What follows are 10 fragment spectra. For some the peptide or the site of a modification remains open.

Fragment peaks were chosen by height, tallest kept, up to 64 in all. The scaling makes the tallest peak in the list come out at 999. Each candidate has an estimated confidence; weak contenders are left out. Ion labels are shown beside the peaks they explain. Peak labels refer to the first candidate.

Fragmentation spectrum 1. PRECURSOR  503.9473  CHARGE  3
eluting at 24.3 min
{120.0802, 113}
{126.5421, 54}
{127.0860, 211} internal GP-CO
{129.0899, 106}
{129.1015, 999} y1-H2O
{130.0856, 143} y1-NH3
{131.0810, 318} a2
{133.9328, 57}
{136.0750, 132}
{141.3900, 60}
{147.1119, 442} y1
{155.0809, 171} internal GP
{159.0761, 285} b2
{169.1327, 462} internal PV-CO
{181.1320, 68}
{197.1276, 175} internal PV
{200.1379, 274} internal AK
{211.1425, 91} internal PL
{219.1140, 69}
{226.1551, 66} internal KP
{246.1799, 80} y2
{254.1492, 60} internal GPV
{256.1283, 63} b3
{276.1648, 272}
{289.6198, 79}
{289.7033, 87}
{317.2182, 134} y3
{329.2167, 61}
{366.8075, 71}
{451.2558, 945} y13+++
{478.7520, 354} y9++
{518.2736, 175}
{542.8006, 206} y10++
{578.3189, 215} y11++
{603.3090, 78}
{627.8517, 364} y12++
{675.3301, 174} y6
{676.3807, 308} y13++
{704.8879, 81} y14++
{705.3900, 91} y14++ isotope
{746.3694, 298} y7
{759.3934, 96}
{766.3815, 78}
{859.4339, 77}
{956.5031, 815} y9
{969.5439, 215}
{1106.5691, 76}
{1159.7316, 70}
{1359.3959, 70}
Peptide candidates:
- TGPVAKPLAD[+57.0215]ADAVK 0.40
- TGPVAKPLADAD[+57.0215]AVK 0.35

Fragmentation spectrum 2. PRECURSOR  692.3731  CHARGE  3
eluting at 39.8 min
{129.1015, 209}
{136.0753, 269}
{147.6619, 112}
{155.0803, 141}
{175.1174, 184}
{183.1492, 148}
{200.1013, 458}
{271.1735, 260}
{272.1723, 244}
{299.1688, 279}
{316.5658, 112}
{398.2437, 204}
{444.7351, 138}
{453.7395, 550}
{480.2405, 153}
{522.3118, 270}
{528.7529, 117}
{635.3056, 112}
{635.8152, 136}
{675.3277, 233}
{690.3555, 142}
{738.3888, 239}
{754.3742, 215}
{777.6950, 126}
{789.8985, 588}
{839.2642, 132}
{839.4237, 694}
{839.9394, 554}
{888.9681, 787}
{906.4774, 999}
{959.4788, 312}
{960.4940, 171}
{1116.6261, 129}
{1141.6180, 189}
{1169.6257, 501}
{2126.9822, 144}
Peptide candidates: no peptide assigned

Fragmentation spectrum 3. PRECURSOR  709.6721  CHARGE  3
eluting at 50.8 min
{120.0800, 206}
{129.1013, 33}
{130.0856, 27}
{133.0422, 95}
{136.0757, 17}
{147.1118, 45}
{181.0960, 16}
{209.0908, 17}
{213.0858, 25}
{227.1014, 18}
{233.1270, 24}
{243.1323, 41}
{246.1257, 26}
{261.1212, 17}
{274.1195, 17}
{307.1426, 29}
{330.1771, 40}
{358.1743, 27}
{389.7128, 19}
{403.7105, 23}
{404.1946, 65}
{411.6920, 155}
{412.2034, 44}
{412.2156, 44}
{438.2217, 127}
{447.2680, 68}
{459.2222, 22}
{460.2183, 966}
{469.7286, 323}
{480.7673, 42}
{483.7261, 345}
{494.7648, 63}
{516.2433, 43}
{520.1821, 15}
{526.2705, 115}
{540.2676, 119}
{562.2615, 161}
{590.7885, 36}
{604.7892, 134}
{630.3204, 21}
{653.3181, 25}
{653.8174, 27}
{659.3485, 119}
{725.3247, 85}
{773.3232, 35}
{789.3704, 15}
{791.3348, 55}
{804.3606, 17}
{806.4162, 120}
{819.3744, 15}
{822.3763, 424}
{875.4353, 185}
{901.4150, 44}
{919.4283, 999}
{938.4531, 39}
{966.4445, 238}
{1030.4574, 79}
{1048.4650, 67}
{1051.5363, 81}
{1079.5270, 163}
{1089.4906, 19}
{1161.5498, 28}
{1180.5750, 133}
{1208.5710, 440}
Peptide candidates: no confident match

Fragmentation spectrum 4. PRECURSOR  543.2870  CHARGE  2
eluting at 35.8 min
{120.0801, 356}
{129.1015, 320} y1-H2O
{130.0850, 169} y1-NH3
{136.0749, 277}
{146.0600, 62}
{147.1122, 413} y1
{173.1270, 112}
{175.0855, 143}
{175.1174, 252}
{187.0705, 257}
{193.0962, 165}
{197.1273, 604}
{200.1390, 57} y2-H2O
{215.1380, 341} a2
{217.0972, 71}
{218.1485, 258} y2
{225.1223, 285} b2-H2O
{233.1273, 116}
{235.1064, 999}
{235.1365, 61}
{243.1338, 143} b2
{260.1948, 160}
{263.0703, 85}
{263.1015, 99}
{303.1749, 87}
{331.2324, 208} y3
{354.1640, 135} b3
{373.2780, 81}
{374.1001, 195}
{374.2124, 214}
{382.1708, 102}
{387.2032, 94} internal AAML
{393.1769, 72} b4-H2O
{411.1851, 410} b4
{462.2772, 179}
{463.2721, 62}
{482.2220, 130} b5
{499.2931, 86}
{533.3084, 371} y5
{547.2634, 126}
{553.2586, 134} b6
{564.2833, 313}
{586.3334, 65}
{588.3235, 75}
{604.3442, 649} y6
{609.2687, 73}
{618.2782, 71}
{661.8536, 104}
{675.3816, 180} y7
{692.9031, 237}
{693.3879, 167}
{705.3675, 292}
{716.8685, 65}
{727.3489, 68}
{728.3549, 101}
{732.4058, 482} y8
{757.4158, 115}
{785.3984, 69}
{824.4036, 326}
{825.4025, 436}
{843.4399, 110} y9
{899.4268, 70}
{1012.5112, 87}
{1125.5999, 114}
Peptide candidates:
- ELE[-18.0106]GAAAMLAK 0.85
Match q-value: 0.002 | Order not shown by the fragments: E1-L2, A7-M8

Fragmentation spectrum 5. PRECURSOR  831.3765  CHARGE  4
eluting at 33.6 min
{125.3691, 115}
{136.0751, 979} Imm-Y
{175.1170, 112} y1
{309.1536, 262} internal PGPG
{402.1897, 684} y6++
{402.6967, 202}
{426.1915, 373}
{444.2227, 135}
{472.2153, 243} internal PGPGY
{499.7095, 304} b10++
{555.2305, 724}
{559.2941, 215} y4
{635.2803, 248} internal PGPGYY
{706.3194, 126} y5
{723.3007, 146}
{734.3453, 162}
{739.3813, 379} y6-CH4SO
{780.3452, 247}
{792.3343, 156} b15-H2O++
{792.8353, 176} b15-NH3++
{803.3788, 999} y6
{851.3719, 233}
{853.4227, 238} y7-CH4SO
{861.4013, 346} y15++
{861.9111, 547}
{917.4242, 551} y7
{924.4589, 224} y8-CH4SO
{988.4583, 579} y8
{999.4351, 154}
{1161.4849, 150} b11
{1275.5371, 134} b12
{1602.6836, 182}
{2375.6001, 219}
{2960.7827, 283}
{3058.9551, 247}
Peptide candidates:
- MHGNVPGAAM[+31.9898]YNPTQPGPGYYVANPM[+15.9949]QQQR 0.20
- M[+31.9898]HGNVPGAAMYNPTQPGPGYYVANPM[+15.9949]QQQR 0.15

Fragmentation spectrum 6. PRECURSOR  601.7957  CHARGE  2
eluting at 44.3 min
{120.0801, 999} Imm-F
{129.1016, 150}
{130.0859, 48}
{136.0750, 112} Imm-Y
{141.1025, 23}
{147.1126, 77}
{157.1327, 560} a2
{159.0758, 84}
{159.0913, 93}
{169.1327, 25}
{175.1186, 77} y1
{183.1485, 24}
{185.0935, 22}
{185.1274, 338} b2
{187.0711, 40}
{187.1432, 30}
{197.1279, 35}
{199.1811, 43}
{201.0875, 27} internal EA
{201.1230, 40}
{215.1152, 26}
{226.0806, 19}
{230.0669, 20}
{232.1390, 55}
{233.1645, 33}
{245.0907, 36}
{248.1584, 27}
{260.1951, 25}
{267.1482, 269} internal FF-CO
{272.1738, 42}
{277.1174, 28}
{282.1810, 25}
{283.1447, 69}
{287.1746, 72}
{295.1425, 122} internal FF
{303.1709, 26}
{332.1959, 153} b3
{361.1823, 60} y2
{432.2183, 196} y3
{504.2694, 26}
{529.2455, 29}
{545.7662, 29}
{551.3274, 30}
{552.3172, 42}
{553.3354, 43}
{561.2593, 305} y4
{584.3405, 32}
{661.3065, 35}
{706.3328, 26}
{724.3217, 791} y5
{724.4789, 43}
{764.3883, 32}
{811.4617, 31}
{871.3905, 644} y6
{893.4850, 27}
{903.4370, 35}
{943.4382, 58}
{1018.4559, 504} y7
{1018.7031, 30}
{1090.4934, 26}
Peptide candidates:
- ALFFYEAE[+57.0215]R 0.65

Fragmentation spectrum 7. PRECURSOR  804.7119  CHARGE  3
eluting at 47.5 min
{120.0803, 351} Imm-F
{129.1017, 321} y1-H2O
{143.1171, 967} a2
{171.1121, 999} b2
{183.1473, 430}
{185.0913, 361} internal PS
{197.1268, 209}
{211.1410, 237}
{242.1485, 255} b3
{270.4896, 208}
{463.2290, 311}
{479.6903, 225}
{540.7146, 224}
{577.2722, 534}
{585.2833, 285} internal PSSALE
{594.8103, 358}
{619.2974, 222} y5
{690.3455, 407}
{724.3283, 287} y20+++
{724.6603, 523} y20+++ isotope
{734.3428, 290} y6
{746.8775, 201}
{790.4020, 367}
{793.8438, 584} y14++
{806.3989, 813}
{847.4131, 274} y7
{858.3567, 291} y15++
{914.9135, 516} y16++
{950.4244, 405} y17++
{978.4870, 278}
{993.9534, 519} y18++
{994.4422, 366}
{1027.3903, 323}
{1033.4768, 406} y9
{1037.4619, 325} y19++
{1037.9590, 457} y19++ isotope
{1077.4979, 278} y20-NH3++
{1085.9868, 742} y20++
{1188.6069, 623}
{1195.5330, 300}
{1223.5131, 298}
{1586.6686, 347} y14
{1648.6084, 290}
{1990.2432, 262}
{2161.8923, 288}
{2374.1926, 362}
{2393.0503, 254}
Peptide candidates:
- AVAPSSALEPDAFTADLDENQTK + a sodium ion in place of a proton (+21.982 Da) (site open) 0.90

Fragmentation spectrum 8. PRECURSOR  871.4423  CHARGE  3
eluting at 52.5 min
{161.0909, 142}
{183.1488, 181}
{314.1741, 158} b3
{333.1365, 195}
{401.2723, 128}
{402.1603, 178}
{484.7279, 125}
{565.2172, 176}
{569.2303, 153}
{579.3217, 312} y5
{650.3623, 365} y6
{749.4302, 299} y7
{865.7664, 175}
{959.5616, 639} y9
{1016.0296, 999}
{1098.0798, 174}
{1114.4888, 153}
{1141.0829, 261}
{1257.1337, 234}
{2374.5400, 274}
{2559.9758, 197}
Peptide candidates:
- EALAAQGDDPVVDEQNPIVAGYLAR with an M+1 precursor 0.60

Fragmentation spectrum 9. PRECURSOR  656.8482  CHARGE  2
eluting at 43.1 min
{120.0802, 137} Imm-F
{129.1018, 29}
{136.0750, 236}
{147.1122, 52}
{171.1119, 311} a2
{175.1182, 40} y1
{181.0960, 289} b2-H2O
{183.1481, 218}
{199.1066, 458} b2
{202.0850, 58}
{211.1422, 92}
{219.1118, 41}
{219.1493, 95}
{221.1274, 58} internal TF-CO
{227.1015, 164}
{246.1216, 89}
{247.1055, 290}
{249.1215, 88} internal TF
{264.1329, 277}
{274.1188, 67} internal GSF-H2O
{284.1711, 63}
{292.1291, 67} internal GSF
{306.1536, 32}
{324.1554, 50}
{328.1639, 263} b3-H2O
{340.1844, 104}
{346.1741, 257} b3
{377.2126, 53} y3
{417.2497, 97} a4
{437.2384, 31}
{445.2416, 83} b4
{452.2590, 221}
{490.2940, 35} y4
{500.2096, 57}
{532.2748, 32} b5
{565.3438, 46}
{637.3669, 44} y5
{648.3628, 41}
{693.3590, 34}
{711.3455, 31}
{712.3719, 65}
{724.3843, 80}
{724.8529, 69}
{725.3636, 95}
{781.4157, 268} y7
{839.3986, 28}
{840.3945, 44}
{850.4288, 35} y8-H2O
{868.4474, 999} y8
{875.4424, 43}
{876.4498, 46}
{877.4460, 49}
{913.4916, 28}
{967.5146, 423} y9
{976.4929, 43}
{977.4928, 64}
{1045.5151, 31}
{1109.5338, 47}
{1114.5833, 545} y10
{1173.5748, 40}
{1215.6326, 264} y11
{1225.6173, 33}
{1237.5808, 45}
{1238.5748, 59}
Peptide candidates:
- PTFVSGSFITTR 0.99
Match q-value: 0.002 | Order not shown by the fragments: G6-S7

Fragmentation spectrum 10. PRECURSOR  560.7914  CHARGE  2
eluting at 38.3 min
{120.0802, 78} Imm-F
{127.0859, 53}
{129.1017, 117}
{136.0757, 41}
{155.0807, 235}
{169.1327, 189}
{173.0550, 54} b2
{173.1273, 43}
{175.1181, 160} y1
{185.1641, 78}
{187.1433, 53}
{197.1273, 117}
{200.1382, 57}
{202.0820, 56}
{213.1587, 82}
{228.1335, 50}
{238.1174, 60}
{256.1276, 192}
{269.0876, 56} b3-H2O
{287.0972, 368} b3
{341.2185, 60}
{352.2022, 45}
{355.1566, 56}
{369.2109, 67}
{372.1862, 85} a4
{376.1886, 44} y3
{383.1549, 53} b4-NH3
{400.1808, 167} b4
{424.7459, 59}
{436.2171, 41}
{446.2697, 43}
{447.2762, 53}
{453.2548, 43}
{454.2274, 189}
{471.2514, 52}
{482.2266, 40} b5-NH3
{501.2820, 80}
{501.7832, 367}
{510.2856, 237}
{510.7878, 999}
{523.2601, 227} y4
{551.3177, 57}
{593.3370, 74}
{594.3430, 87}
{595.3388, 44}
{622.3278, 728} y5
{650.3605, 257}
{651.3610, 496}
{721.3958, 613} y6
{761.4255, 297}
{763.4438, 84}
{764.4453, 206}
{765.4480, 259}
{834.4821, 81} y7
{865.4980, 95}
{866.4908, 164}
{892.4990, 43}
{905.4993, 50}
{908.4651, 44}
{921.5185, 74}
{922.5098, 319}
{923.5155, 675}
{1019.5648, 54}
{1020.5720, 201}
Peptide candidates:
- N[+0.9840]GNLVVFNSR 0.95
Order not shown by the fragments: N1-G2, N8-S9

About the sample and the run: This one is from Caenorhabditis elegans. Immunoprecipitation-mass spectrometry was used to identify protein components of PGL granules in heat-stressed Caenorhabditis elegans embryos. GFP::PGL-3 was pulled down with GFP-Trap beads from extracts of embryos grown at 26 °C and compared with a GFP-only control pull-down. The sample: material: embryos; treatment: heat stress (26 °C); extract: GFP-Trap immunoprecipitation. Digest: trypsin. Spectra from Orbitrap Exploris 480, fragmentation method HCD.